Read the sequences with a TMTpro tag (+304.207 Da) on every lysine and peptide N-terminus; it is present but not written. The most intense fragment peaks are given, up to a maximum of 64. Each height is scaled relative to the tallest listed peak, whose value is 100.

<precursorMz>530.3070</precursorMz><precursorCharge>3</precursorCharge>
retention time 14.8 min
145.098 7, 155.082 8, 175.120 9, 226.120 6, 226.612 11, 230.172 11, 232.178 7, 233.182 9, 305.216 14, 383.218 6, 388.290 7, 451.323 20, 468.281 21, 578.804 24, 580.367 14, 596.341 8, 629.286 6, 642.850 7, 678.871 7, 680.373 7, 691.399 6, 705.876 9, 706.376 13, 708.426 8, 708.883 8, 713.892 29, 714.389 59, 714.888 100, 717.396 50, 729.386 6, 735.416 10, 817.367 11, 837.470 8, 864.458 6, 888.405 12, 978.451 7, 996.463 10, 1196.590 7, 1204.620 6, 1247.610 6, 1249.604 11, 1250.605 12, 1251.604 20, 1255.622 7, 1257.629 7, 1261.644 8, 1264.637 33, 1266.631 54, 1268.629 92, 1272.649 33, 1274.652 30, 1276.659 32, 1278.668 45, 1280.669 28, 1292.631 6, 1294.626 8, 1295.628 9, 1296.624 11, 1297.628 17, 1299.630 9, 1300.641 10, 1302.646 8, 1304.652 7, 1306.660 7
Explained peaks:
m/z 305.216: tag ion
m/z 451.323: y1
m/z 468.281: b1
m/z 580.367: y2
m/z 596.341: b2
m/z 691.399: y3-17
m/z 708.426: y3
m/z 735.416: b3-17
m/z 837.470: y4
m/z 864.458: b4-17
Match: YQREQEK 90%
Elemental formula: C57[13C]14H115N15[15N]4O21; Monoisotopic mass: 1587.8866 Da; Error: +7.9 ppm; Matched intensity: 11%; Backbone bonds with an ion: 6 of 6; Order not fixed by the main ion series: none

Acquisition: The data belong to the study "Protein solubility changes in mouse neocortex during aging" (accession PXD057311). Biological source: Mus musculus. The sample: run type: fraction series; material: neocortex; fraction: basic pH fraction 64. Protein digestion was performed with trypsin. Instrument: Orbitrap Exploris 480 (fragmentation by HCD).